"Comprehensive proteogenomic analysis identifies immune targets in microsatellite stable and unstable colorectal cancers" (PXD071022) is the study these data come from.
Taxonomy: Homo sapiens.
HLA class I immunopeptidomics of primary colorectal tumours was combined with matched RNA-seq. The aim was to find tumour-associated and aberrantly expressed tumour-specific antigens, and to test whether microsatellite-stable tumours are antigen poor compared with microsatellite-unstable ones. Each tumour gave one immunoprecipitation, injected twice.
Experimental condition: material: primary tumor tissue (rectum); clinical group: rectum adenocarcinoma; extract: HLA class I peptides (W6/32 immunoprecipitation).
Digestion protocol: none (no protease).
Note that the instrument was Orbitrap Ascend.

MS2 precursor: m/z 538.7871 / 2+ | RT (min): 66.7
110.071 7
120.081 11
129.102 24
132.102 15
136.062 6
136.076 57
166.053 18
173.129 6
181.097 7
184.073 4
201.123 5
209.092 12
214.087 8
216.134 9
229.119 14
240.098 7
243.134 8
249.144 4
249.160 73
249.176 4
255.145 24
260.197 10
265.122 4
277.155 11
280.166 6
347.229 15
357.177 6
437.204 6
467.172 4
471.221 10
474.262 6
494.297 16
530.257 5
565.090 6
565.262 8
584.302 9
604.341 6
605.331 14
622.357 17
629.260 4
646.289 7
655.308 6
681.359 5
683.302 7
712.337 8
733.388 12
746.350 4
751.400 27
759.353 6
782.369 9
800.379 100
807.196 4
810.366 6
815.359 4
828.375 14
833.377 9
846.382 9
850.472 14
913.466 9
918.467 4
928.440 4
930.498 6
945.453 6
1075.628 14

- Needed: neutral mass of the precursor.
  Neutral mass: 1075.560 Da; formula: (m/z − 1.00728) × 2.

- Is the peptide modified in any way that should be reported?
  No, there is none to report.

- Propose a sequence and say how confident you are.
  {"EPVEQFSKL": 0.99}

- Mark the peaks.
  120.08 F immonium | 132.10 y1 | 209.09 b2-H2O | 260.20 y2 | 347.23 y3 | 357.18 internal-VEQ | 437.20 b4-H2O | 474.26 y8²⁺ | 494.30 y4 | 565.26 b5-H2O | 604.34 y5-H2O | 605.33 y5-NH3 | 622.36 y5 | 712.34 b6-H2O | 733.39 y6-H2O | 751.40 y6 | 850.47 y7 | 928.44 b8-NH3 | 930.50 y8-NH3
Probably co-isolated: YLSELSEHV, charge 2, m/z 538.77; its peaks: 255.15 y2 | 277.16 b2 | 471.22 y4 | 584.30 y5 | 800.38 y7 | 913.47 y8